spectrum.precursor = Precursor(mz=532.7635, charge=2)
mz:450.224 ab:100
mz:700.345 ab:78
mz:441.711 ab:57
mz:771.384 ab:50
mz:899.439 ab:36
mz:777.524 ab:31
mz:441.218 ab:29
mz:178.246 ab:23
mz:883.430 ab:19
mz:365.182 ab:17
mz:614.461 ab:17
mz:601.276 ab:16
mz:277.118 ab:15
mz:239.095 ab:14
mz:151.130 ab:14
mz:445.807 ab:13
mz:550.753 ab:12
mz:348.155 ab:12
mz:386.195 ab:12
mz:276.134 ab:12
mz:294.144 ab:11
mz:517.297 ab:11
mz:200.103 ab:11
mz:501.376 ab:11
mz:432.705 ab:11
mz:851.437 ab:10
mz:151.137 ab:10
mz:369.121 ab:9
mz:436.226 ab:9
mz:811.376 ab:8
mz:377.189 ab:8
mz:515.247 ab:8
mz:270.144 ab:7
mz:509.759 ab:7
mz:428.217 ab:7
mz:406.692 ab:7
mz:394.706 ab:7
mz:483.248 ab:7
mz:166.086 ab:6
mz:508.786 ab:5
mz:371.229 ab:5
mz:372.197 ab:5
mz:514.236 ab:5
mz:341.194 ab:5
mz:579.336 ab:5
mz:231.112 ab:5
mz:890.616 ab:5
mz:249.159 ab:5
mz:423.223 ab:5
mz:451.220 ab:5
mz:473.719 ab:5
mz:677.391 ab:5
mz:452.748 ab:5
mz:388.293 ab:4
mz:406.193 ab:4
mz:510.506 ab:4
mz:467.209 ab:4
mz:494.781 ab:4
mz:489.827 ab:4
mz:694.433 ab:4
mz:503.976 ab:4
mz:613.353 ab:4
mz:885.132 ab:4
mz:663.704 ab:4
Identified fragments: 166.086 -> y1 +F; 294.144 -> y2 +Q; 365.182 -> y3 +A; 341.194 -> b3 +SPR; 601.276 -> b5 +EM; 700.345 -> b6 +V; 771.384 -> b7 +A; 386.195 -> b7^2; 899.439 -> b8 +Q; 450.224 -> b8^2; 276.134 -> y2-H2O; 277.118 -> y2-NH3; 348.155 -> y3-NH3; 377.189 -> b7-H2O^2; 441.218 -> b8-H2O^2; 441.711 -> b8-NH3^2; 200.103 -> int(AQ)
Best match: SPREMVAQF (99%)
Elemental formula: C46H73N13O14S; Backbone bonds with an ion: 5 of 8; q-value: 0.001; Protein match: Transforming growth factor beta activator LRRC33 (NRROS, Q86YC3); Position in protein: 295-303; Protein's organism: Homo sapiens; Residues the ladder does not order: S1-R3, E4-M5
Probable co-eluting peptide: SSLYIILKK (2+), giving 388.293 -> y3; 451.220 -> b4; 501.376 -> y4; 614.461 -> y5; 677.391 -> b6; 777.524 -> y6

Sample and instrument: Taxonomy: Homo sapiens. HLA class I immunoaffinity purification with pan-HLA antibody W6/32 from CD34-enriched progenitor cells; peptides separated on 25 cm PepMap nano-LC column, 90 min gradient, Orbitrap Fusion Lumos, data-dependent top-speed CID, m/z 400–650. The sample: material: CD34-enriched hematopoietic progenitor cells from mobilized blood; clinical group: benign (no hematological malignancy); extract: HLA class I peptides (W6/32 immunoaffinity); method: nano-LC-MS/MS, Orbitrap Fusion Lumos, CID, positive. The peptides under study were measured in the absence of a protease digestion step. Fragmentation technique: CID.